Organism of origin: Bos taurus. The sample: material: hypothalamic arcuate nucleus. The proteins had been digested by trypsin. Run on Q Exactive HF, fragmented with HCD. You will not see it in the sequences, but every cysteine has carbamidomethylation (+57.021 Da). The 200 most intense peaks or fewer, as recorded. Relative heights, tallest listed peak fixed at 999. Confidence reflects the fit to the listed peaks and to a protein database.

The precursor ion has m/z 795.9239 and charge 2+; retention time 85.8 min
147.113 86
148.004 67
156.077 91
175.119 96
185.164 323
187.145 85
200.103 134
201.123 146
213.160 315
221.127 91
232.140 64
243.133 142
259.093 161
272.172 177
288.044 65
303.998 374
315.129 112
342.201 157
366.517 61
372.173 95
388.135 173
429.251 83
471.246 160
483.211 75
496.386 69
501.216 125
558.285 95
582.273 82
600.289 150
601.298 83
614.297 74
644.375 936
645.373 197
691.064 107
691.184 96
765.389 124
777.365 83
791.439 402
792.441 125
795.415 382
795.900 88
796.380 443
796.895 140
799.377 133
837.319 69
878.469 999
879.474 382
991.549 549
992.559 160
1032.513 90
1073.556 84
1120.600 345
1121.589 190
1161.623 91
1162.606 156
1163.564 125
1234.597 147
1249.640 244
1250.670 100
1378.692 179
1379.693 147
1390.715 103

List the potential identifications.
- VLEEEISFPLTTGR | confident, 99%

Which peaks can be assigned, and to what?
878.469	y8
644.375	y6
991.549	y9
791.439	y7
879.474	y8 M+1
1120.600	y10
185.164	a2
213.160	b2
1249.640	y11
645.373	y6 M+1
1378.692	y12
388.135	EEE internal
259.093	EE internal
992.559	y9 M+1
471.246	b4
342.201	b3
600.289	b5
1379.693	y12 M+1
201.123	IS internal
243.133	LE internal
501.216	LEEE internal
792.441	y7 M+1
175.119	y1
601.298	b5 M+1
582.273	b5-18
232.140	y2

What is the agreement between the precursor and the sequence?
The calculated value is m/z 795.9223, and the resulting error is +2.0 ppm.

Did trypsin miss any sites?
None.